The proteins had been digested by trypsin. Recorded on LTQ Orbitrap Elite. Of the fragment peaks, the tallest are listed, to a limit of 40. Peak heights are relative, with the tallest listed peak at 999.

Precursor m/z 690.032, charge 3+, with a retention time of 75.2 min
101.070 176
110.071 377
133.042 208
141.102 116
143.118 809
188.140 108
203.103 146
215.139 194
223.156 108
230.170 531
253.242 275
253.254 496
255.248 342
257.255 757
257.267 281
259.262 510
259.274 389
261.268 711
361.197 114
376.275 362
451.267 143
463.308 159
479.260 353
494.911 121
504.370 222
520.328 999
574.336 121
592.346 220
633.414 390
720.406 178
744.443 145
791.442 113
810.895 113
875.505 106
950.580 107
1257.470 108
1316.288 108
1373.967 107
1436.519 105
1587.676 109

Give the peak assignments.
y1 376.275; y2 463.308; y3 520.328; y4 633.414; y6 875.505; b4 479.260; b5 592.346; b6 720.406; b7 791.442; y2-H2O^2+ 223.156; y5-NH3 744.443; b5-H2O 574.336; a2 215.139; a4 451.267; Q immonium 101.070; H immonium 110.071; C(cam) immonium 133.042; tag ion 230.170

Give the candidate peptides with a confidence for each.
EIVHIQAGQC(+57.02)GNQIGSK(+229.16), confident, 99%

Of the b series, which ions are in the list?
b4, b5, b6 and b7.

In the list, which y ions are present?
y1, y2, y3, y4 and y6.

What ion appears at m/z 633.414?
m/z 633.414: y4, the last 4 residues (IGSK), charge 1+.